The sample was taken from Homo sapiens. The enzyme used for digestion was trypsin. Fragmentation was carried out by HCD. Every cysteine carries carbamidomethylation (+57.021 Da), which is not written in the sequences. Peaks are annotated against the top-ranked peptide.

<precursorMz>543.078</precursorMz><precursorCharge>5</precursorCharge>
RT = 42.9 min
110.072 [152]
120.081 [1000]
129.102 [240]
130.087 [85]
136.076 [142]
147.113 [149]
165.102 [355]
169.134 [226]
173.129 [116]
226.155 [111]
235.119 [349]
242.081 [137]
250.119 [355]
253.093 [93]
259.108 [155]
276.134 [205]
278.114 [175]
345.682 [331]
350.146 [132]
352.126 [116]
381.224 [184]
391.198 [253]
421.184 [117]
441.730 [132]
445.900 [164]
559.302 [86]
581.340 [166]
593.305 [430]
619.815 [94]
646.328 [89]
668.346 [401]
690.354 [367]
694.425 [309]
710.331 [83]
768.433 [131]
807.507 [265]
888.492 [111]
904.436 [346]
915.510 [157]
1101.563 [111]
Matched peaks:
593.305 y5
690.354 y6
345.682 y6^2+
915.510 y8
1101.563 y10
619.815 y11^2+
668.346 y12^2+
445.900 y12^3+
276.134 b2
259.108 b2-NH3
226.155 internal PK
235.119 internal PH
253.093 internal HD
350.146 internal PHD
421.184 internal PHDA
559.302 internal PPHVQ
646.328 internal PHDAPK
110.072 imm. H
120.081 imm. F
136.076 imm. Y
Hits:
1. FQPPHVQMVDPVPHDAPKPPGYTR picked at isotope +1: 90%
Modifications: none
Calculated monoisotopic mass: 2709.3486 Da
Matched intensity: 54%
Protein match: Metallophosphoesterase domain-containing protein 1 (MPPED1, O15442)
Taxon: Homo sapiens
Residues the ladder does not order: F1-Q2, P3-V12, D15-A16, P17-K18, P20-R24